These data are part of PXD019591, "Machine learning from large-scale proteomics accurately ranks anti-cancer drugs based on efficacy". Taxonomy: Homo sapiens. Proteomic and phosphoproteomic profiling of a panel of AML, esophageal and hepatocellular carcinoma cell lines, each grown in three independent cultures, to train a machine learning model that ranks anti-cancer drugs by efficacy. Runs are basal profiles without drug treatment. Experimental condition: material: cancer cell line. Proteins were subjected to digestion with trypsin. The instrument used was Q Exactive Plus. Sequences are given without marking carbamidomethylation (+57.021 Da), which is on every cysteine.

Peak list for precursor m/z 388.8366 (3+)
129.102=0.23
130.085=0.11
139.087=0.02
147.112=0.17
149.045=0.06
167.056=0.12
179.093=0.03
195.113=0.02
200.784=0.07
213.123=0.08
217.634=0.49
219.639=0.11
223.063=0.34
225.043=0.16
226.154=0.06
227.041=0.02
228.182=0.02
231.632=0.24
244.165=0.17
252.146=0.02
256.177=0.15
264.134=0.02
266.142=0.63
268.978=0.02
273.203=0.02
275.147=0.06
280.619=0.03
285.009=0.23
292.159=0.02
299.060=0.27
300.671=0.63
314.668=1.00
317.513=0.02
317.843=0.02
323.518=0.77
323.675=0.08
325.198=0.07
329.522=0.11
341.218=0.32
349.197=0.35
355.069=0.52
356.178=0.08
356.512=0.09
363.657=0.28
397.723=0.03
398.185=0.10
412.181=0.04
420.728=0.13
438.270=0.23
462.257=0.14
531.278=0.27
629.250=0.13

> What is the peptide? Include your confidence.
RVS[+79.9663]HS[+79.9663]PPPK, 99%

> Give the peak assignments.
129.102 is y1-H2O; 130.085 is y1-NH3; 147.112 is y1; 219.639 is y4 2+; 226.154 is y2-H2O; 228.182 is a2; 231.632 is b4-H3PO4 2+; 244.165 is y2; 256.177 is b2; 280.619 is b4 2+; 325.198 is b3-H3PO4; 341.218 is y3; 356.178 is p-H3PO4 3+; 356.512 is p-H3PO4 3+ isotope; 363.657 is b6-H3PO4 2+; 412.181 is b7-H3PO4 2+; 438.270 is y4; 462.257 is b4-H3PO4; 629.250 is b5-H3PO4

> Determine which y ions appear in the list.
y1, y2, y3 and y4.

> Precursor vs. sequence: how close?
Calculated m/z 388.8369 implies an error of -0.9 ppm.

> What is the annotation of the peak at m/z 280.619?
What appears at m/z 280.619 is b4 2+, namely the first 4 residues (RVSH), charge 2+.

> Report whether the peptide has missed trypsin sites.
1, located after R1.